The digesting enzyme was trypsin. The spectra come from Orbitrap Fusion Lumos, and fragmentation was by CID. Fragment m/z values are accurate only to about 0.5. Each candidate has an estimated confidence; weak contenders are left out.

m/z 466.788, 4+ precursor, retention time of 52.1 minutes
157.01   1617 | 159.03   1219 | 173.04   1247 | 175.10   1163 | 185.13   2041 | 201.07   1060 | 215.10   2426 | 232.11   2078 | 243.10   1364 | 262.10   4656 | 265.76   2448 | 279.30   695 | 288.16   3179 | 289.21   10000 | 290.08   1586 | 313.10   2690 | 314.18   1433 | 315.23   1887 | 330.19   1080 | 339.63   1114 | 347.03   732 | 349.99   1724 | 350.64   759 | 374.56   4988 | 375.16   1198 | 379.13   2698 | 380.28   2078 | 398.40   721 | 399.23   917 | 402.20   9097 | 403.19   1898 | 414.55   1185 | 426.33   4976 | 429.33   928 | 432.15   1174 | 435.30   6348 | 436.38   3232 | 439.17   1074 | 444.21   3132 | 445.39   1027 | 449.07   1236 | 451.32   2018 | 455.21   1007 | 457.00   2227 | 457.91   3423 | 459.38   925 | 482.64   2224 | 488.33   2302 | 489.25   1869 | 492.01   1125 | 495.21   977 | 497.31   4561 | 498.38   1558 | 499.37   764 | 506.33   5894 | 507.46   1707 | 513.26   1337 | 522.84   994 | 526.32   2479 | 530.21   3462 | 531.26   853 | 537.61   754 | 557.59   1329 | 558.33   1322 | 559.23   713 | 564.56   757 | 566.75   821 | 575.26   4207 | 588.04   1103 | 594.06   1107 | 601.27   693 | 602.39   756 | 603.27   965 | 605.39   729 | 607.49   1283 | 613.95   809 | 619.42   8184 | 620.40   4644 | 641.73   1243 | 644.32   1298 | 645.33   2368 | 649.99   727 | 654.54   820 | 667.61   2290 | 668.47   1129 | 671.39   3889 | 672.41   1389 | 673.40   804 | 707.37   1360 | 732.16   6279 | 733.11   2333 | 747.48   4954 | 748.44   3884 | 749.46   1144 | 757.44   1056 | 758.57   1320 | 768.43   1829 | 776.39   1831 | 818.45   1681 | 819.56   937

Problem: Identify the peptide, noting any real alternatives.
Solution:
1. RLLVKPGITGLWQIGGR, secure, 99%

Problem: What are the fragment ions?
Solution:
- y1, 175.10
- y2, 232.11
- y3, 289.21
- y4, 402.20
- y5, 530.21
- y8(2+), 444.21
- b6, 707.37
- b11(2+), 575.26
- b13(2+), 732.16
- imm W, 159.03
- y4 iso1, 403.19
- y5 iso1, 531.26

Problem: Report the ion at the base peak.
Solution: The signal at m/z 289.21 corresponds to y3, namely the last 3 residues (GGR), charge 1+.

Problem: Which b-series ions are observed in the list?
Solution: b6, b11 and b13.

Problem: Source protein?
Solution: Sugar transferase (H641_07712, U1GBS5), residues 394 to 410; number of other genes with the same peptide: 1.

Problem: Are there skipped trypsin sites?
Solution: 1 left uncut: after R1.